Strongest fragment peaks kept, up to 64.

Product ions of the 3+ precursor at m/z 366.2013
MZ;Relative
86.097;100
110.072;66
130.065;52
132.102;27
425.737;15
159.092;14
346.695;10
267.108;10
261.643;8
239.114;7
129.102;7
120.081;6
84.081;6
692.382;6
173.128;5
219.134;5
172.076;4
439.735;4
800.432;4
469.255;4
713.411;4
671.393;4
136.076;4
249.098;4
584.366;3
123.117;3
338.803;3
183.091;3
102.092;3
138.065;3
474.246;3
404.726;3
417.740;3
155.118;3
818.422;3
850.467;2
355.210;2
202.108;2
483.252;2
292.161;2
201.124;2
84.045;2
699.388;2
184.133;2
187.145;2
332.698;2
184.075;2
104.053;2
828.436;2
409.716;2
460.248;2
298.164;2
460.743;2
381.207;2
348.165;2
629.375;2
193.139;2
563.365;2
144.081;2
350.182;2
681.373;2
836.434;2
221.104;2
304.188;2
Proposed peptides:
- HEVRIGWSL (confidence 0.99)
Modifications: none
Theoretical neutral mass: 1095.5825 Da
Precursor error: -0.4 ppm
Protein's organism: Homo sapiens
Precursor neutral mass: 1095.582 Da
Order not shown by the fragments: H1-E2, V3-R4, I5-G6
Peaks accounted for:
  84.045 imm E-H2O
  86.097 imm L/I
  110.072 imm H
  132.102 y1
  159.092 imm W
  201.124 y2-H2O
  219.134 y2
  239.114 a2
  249.098 b2-H2O
  261.643 b4 2+
  267.108 b2
  346.695 b6 2+
  348.165 b3-H2O
  439.735 b7 2+
  474.246 b8-H2O 2+
  483.252 b8 2+
  692.382 b6
  713.411 y6-H2O

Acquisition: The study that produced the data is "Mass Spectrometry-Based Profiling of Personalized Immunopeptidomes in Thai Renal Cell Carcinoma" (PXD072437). This sample is of Homo sapiens origin. Sample conditions: material: kidney tumour tissue; clinical group: renal cell carcinoma; extract: HLA class I immunopeptides (W6/32 immunoprecipitation); fraction: 5. Data were acquired on peptides that had not been treated with a protease. Run on Q Exactive HF.